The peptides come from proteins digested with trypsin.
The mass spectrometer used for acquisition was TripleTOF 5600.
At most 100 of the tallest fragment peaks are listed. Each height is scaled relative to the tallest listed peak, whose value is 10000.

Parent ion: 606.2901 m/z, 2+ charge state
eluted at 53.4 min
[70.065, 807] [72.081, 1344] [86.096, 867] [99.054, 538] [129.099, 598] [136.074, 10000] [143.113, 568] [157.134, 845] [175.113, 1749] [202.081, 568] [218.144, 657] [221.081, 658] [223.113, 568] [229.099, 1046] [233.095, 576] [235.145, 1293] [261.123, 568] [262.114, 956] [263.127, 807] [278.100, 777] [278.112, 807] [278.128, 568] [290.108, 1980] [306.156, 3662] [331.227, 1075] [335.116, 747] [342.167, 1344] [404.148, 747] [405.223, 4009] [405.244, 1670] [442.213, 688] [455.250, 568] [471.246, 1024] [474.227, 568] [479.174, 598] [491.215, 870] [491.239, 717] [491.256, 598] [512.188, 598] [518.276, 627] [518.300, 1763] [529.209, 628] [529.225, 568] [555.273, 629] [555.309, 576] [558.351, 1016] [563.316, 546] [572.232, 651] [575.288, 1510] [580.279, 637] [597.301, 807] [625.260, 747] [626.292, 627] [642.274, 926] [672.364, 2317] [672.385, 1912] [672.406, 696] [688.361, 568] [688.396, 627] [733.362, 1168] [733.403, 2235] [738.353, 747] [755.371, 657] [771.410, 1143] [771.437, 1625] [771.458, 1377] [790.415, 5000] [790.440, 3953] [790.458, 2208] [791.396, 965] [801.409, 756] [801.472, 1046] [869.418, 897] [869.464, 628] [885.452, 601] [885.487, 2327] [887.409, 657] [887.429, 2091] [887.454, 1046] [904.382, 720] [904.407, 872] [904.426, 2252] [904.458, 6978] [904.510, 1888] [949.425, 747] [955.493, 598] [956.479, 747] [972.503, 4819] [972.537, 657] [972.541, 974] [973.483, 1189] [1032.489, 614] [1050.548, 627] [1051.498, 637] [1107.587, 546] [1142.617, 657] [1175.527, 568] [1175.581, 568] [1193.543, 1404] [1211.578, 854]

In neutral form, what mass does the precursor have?
Subtract 1.00728 from the m/z and multiply the result by 2: 1210.566 Da.

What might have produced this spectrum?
{"GSYNGQSIVMR": "99%"}

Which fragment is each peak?
136.074 is immonium Y | 904.458 is y8 | 790.415 is y7 | 405.223 is y3 | 306.156 is y2 | 733.403 is y6 | 887.429 is y8-NH3 | 290.108 is b3-H2O | 518.300 is y4 | 175.113 is y1 | 72.081 is immonium V | 86.096 is immonium L/I | 1211.578 is p | 597.301 is p-H2O^2+ | 404.148 is b4-H2O | 479.174 is b5